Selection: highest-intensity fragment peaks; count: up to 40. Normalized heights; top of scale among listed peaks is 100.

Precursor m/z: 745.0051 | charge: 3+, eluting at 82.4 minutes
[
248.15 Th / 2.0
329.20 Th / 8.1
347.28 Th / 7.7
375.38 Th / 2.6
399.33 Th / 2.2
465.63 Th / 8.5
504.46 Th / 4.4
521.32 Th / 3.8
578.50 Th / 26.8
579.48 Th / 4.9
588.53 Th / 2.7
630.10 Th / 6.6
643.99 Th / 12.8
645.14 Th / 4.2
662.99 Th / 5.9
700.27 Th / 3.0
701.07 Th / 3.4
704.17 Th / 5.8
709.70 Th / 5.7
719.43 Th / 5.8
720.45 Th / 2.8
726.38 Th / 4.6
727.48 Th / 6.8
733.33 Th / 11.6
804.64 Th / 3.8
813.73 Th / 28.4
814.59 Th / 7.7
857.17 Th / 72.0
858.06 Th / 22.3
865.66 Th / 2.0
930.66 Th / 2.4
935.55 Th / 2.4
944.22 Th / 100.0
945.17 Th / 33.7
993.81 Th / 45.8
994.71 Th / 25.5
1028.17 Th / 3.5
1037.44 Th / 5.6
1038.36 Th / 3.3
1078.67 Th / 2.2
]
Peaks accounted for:
y16++ 944.22
y15++ 857.17
y17++ 993.81
y14++ 813.73
y10++ 578.50
y11++ or b11-H2O++ 643.99
y8++ 465.63
b3-H2O+ 329.20
b3+ 347.28
y4+ 504.46
y12++ 700.27
b10++ 588.53
y3+ 375.38
b15++ 865.66
b2+ 248.15
Shortlist:
  C[Carbamidomethyl]SVC[Propionamide]SEPIMPEPGRDETVR (confidence 75%)
Neutral mass: 2231.993 Da

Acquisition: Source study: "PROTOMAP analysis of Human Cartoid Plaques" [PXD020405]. Organism(s): Homo sapiens. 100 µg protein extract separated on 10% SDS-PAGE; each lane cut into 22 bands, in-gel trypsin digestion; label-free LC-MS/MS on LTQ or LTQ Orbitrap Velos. Sample conditions: material: carotid atherosclerotic plaque tissue; clinical group: carotid atherosclerosis; method: SDS-PAGE in-gel tryptic digest, label-free LC-MS/MS; fraction: gel band 7. Digest: trypsin. Acquired with CID fragmentation. Fragment masses are of low resolution, good to about 0.5 m/z.